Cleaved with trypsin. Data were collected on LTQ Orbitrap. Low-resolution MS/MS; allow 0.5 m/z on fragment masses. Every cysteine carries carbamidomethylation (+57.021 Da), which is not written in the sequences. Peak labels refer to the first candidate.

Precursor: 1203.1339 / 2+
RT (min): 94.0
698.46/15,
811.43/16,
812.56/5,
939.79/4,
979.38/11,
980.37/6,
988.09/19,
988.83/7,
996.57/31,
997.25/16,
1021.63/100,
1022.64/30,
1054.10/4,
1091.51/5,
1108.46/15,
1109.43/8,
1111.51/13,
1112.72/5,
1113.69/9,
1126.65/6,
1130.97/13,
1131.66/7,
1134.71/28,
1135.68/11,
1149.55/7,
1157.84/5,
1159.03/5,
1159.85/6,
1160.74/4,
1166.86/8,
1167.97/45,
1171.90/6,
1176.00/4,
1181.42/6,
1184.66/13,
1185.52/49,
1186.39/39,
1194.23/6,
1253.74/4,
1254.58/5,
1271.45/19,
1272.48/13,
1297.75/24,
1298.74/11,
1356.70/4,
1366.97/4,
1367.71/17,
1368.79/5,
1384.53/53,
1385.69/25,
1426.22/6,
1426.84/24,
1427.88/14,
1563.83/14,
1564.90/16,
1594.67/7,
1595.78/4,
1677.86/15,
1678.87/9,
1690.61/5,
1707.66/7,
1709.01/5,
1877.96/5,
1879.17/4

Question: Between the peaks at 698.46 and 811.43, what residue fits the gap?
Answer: The distance between the peaks is 112.97, which fits the residue mass of leucine or isoleucine (L/I), 113.08.

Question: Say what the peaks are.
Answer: 698.46 = y6, 811.43 = y7, 1021.63 = y9, 1134.71 = y10, 1297.75 = y11, 1426.84 = y12, 1563.83 = y13, 1677.86 = y14, 996.57 = y17++, 1054.10 = y18++, 1111.51 = y19++, 979.38 = b9, 1108.46 = b10, 1271.45 = b11, 1384.53 = b12, 1594.67 = b14, 1091.51 = b10-NH3, 1254.58 = b11-NH3, 1356.70 = a12, 1194.23 = p-H2O++, 812.56 = y7 isotope, 980.37 = b9 isotope, 1022.64 = y9 isotope, 1109.43 = b10 isotope, 1135.68 = y10 isotope, 1272.48 = b11 isotope, 1298.74 = y11 isotope, 1385.69 = b12 isotope, 1427.88 = y12 isotope, 1564.90 = y13 isotope, 1595.78 = b14 isotope, 1678.87 = y14 isotope

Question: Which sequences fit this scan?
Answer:
1. IANDNSLNHEYLPILGLAEFR[Label:13C(6)] - 0.99

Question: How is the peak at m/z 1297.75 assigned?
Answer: That's y11 at m/z 1297.75, in other words the last 11 residues (YLPILGLAEFR), charge 1+.

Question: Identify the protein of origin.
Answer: Aspartate aminotransferase, cytoplasmic (Got1, P05201), residues 61 to 81.

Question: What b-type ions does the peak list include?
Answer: b9, b10, b11, b12 and b14.